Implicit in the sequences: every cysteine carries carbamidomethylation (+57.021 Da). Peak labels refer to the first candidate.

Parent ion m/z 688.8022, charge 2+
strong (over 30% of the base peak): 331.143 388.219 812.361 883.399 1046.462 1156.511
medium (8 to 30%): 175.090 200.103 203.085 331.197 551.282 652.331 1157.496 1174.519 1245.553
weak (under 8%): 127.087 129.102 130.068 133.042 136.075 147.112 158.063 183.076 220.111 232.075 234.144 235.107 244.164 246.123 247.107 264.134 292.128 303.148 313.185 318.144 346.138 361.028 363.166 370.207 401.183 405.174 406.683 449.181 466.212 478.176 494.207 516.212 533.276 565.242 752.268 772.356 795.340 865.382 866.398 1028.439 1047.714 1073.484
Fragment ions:
1046.462 → y9
883.399 → y8
812.361 → y7
388.219 → y4
1156.511 → y10-H2O
331.143 → b3
175.090 → a2
652.331 → y6
1157.496 → y10-NH3
551.282 → y5
1174.519 → y10
331.197 → y3
1245.553 → y11
203.085 → b2
200.103 → int AQ
264.134 → int QY-CO
363.166 → int AQY
147.112 → y1
133.042 → immonium C(cam)
494.207 → b4
313.185 → y3-H2O
234.144 → y2
318.144 → int YGP
865.382 → y8-H2O
292.128 → int QY
235.107 → int YA
129.102 → y1-H2O
370.207 → y4-H2O
136.075 → immonium Y
795.340 → y7-NH3
466.212 → a4
303.148 → a3
232.075 → int AC
405.174 → int YGPS
565.242 → b5
406.683 → y7(2+)
533.276 → y5-H2O
Proposed peptide: MAQYACTYGPSK (confidence 0.99)
Precursor error: -0.2 ppm
Matched intensity: 93%
Backbone bonds with an ion: 11 of 11
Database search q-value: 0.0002
From protein: NADH dehydrogenase [ubiquinone] flavoprotein 1, mitochondrial (LOC113501038, A0A7E5WCD1)
Residues: 462-473
Observed mass: 1375.590 Da

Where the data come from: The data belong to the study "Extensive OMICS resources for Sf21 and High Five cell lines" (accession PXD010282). The study covers Spodoptera frugiperda and Trichoplusia ni. Conditions of this sample: strain: High Five; material: cells; extract: tryptic peptides, high pH reversed-phase prefractionated; method: MaxQuant Andromeda peak list, HCD FTMS. Enzyme used for proteolysis: trypsin. Multiply charged fragments may be listed at their singly charged m/z, since the data were charge-deconvoluted.